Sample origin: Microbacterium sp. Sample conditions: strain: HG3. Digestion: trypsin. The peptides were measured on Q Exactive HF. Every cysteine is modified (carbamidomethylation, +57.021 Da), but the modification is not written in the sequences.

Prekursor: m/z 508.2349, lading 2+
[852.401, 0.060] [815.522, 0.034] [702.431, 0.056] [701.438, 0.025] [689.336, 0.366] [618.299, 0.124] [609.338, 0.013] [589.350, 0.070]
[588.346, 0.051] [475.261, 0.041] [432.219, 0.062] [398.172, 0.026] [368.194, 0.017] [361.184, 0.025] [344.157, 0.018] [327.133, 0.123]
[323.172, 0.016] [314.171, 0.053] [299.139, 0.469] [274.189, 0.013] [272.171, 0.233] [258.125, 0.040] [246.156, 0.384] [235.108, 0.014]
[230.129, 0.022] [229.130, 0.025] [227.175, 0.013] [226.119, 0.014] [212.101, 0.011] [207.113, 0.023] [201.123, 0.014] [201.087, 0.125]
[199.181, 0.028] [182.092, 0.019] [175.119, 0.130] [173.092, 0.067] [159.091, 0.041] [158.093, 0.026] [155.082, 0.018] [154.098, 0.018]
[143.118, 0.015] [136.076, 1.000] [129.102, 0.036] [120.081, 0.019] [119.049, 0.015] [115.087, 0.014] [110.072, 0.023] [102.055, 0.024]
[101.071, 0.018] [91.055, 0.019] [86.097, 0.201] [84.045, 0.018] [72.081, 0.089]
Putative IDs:
* YYAWADAR, probability 0.99
Modifications: none; Precursor error: -0.7 ppm; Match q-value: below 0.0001; Observed mass: 1014.455 Da; Order not fixed by the main ion series: none
Marked peaks:
175.119	y1
246.156	y2
361.184	y3
432.219	y4
618.299	y5
689.336	y6
852.401	y7
327.133	b2
398.172	b3
158.093	y1-NH3
229.130	y2-NH3
344.157	y3-NH3
299.139	a2
207.113	int(YA-CO)
230.129	int(AW-CO)
235.108	int(YA)
258.125	int(AW)
136.076	Y immonium
159.091	W immonium